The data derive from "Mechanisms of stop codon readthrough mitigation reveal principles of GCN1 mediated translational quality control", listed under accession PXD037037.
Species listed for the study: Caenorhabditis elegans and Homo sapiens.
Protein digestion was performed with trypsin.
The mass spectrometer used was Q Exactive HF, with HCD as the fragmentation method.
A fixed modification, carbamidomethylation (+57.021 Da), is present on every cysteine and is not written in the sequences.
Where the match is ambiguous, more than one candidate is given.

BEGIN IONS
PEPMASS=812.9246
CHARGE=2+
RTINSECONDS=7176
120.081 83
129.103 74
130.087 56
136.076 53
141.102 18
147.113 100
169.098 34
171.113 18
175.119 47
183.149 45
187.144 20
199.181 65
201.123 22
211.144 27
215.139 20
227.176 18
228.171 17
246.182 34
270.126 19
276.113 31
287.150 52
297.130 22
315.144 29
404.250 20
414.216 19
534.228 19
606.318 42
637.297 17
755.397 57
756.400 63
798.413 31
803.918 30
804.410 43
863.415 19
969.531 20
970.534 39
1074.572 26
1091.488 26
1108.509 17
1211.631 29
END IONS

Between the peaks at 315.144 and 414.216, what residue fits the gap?
Gap: 99.072 | Match: valine (V) | Residue mass: 99.068

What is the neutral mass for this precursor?
M = (m/z − 1.00728) × 2 = 1623.835 Da.

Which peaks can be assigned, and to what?
y1 +K = 147.113, y2 +V = 246.182, y4 +SA = 404.250, y10 = 1074.572, y11 +H = 1211.631, y11^2+ = 606.318, b2 +QW = 315.144, b3 +V = 414.216, b9 = 1108.509, y1-H2O = 129.103, y1-NH3 = 130.087, y2-H2O = 228.171, b9-NH3 = 1091.488, a2 = 287.150, precursor-H2O^2+ = 803.918, precursor-NH3^2+ = 804.410

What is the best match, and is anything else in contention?
QWVHDELAELSAVK
Confidence in the match: near certain, 99%
Could also be: none found

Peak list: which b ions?
b2, b3 and b9.